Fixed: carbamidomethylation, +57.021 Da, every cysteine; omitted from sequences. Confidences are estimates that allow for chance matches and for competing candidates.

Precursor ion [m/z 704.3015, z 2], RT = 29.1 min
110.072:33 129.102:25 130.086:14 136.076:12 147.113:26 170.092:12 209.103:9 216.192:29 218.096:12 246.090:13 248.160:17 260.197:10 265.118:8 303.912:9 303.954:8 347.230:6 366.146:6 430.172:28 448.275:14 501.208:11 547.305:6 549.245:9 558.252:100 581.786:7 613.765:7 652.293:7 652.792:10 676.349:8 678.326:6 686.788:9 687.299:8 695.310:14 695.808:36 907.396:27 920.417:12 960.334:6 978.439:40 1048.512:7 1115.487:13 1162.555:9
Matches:
#1 YEHANDDDTSLK	very likely, 90%
Modifications: none | Elemental formula: C58H86N16O25 | Calculated mass: 1406.5950 Da | Error: -4.7 ppm | Share of listed intensity explained: 65% | Protein: Pyridoxal-dependent decarboxylase domain-containing protein 1 (Pdxdc1, Q99K01) | Location: 525-536 | Organism: Mus musculus | Measured neutral mass: 1406.588 Da | Order not shown by the fragments: Y1-E2, N5-D6
Peak labels: 110.072 (imm(H)), 129.102 (y1-18), 130.086 (y1-17), 136.076 (imm(Y)), 147.113 (y1), 209.103 (internal HA), 260.197 (y2), 265.118 (a2), 347.230 (y3), 430.172 (b3), 448.275 (y4), 501.208 (b4), 549.245 (y10-18^2), 558.252 (y10^2), 613.765 (y11-18^2), 678.326 (y6), 695.310 (precursor-18^2), 907.396 (y8), 960.334 (b8), 978.439 (y9), 1115.487 (y10)
Likely also present: NMNKEDEGEITK, charge 2, m/z 704.33; its peaks: 246.090 (b2), 248.160 (y2), 547.305 (y5), 676.349 (y6), 920.417 (y8), 1048.512 (y9), 1162.555 (y10)

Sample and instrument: The biological material was derived from Mus musculus. Recorded for this sample: genotype: wild type; health: healthy. Digestion enzyme: trypsin. Fragmentation was carried out by HCD, with Q Exactive HF-X as the instrument.